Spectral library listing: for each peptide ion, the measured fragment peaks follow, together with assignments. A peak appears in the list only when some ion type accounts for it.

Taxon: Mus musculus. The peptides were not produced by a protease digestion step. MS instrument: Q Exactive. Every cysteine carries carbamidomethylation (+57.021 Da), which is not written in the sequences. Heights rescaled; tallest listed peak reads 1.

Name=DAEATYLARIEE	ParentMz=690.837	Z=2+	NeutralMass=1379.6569
# Product m/z;Intensity;ion
102.0555;0.31;imm E
130.0500;0.11;y1-H2O
136.0756;0.42;imm Y
148.0605;0.17;y1
159.0765;0.48;a2
173.0921;0.14;int AT
187.0714;0.70;b2
201.0871;0.18;int AE
215.1387;0.10;int IE-CO
243.1328;0.13;int IE
259.0921;0.18;y2-H2O
316.1138;0.56;b3
387.1502;0.19;b4
470.1880;0.13;b5-H2O
546.2898;0.26;y4
617.3255;0.62;y5
633.2495;0.09;b6-H2O
730.4103;0.76;y6
893.4746;1.00;y7
991.4847;0.19;b9
994.5200;0.95;y8
1047.5483;0.15;y9-H2O
1065.5558;0.69;y9
1076.5702;0.09;a10
1104.5659;0.09;b10
1194.6007;0.15;y10
1233.6094;0.10;b11
Confidence: very high